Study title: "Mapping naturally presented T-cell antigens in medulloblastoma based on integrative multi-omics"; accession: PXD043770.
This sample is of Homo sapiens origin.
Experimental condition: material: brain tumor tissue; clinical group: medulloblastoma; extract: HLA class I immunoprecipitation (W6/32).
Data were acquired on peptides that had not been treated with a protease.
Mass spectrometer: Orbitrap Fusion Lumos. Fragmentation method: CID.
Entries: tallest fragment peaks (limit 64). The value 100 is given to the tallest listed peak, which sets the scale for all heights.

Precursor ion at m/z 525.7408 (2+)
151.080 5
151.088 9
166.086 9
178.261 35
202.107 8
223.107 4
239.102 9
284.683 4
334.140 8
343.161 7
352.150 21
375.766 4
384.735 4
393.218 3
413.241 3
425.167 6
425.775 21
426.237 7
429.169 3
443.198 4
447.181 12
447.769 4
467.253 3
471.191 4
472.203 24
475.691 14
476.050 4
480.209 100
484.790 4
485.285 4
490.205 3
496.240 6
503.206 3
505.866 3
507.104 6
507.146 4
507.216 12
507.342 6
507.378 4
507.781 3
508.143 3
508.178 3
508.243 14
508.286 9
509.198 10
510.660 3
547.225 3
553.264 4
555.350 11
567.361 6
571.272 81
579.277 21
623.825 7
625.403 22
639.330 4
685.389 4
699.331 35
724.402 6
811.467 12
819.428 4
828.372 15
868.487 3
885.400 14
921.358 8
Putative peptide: NEVEVQEGF
Conf.: 99%
Alternative assignments: none in contention
PTMs: none; Formula: C45H67N11O18; Explained intensity: 49%; Backbone bonds with an ion: 6 of 8; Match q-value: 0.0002; From protein: Activating signal cointegrator 1 complex subunit 1 (ASCC1, Q8N9N2); Protein positions: 170-178; Taxon: Homo sapiens; Residues whose order the peaks leave open: N1-V3
Peak assignments: y4+ 480.209, b5+ 571.272, b6+ 699.331, b4+ 472.203, y5+ 579.277, y3+ 352.150, b7+ 828.372, b8+ 885.400, y1+ 166.086, y3-H2O+ 334.140, b3+ 343.161, y2+ 223.107, b5-H2O+ 553.264